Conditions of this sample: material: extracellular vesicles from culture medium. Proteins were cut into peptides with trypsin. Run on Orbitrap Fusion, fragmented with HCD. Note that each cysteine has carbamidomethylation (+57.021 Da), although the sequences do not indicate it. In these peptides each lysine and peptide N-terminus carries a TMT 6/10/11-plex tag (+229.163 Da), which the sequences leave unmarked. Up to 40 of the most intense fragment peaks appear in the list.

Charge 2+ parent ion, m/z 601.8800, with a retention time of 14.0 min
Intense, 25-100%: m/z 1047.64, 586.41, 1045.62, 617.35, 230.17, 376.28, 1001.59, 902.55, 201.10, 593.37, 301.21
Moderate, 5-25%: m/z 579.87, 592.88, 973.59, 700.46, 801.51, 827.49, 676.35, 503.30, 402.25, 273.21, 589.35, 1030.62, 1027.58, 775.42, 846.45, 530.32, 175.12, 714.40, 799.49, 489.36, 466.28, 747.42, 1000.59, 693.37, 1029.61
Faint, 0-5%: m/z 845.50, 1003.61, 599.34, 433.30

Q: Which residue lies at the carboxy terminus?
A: Lysine, symbol K.

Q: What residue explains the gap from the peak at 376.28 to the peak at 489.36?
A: Subtraction gives 113.08, which matches the residue mass of leucine or isoleucine (L/I) (113.08).

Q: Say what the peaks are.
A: 586.41: y(3), 617.35: b(4), 230.17: tag ion, 376.28: y(1), 902.55: y(6), 593.37: precursor-NH3^2+, 301.21: b(1), 592.88: precursor-H2O^2+, 700.46: y(4), 801.51: y(5), 827.49: b(6), 503.30: b(3), 402.25: b(2), 273.21: a(1), 589.35: a(4), 714.40: b(5), 799.49: a(6), 489.36: y(2), 599.34: b(4)-H2O

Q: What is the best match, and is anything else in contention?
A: ATTNPLK, 0.99

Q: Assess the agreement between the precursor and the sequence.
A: +1.5 ppm, based on a calculated m/z of 601.8791.